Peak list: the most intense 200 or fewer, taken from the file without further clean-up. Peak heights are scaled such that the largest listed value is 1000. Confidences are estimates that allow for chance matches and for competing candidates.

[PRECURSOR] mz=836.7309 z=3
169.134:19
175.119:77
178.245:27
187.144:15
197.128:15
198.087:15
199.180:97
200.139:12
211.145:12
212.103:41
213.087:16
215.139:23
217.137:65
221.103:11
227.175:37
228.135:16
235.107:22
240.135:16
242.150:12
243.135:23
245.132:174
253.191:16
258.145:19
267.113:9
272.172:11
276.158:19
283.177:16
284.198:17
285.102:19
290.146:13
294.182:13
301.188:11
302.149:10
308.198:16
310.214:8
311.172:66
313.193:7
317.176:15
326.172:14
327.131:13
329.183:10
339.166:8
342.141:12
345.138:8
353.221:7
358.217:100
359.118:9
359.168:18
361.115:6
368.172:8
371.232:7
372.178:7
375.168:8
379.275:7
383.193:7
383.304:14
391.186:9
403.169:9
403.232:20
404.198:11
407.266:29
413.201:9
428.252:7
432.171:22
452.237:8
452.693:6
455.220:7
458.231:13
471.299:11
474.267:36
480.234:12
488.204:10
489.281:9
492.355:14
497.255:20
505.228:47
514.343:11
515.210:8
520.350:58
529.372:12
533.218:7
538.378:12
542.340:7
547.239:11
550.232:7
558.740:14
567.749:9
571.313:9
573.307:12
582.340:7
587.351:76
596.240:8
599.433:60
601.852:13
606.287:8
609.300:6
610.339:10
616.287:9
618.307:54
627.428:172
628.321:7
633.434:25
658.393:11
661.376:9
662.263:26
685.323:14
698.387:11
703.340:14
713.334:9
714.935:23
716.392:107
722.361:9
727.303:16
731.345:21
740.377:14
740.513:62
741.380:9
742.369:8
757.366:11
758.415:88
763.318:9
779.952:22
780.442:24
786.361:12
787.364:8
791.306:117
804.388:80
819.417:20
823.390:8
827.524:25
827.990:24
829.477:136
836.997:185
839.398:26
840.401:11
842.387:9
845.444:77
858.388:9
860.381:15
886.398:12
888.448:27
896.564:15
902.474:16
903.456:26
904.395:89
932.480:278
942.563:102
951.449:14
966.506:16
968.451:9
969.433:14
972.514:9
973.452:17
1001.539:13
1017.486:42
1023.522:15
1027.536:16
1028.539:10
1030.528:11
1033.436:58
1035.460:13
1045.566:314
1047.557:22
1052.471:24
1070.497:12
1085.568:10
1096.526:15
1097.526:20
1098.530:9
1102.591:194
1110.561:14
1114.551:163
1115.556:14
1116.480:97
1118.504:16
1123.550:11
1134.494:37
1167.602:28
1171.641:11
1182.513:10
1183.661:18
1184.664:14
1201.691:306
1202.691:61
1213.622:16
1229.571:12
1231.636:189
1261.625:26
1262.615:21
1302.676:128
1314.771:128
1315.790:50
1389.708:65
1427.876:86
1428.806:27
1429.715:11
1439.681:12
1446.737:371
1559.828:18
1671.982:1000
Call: M[Oxidation]HFTEELETLFPNVWLNDEK
Confidence: 90%
Mods: oxidation on M1
Chemical formula: C114H166N26O36S
Error: +1.2 ppm
Observed mass: 2507.171 Da
Fragment assignments: 276.158 = y2 +EK, 391.186 = y3 +D, 505.228 = y4 +N, 618.307 = y5 +L, 804.388 = y6 +W, 903.456 = y7 +V, 452.237 = y7++, 1017.486 = y8 +N, 1114.551 = y9 +P, 1261.625 = y10 +F, 285.102 = b2 +M[Oxidation]H, 432.171 = b3 +F, 533.218 = b4 +T, 267.113 = b4++, 662.263 = b5 +E, 791.306 = b6 +E, 904.395 = b7 +L, 452.693 = b7++, 1033.436 = b8 +E, 1134.494 = b9 +T, 567.749 = b9++, 258.145 = y2-H2O, 488.204 = y4-NH3, 1096.526 = y9-H2O, 1097.526 = y9-NH3, 221.103 = b2-CH4SO, 368.172 = b3-CH4SO, 515.210 = b4-H2O, 727.303 = b6-CH4SO, 969.433 = b8-CH4SO, 1116.480 = b9-H2O, 558.740 = b9-H2O++, 1229.571 = b10-H2O, 1098.530 = y9-NH3 iso1, 1115.556 = y9 iso1

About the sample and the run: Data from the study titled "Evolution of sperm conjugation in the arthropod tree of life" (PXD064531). Experimental condition: organism: Cuerna striata; material: spermatostyles (pooled from several males); extract: SDS-PAGE gel slice, in-gel tryptic digest; fraction: gel slice 3. Enzymatic digestion was performed using trypsin. Source instrument: Orbitrap Fusion Lumos.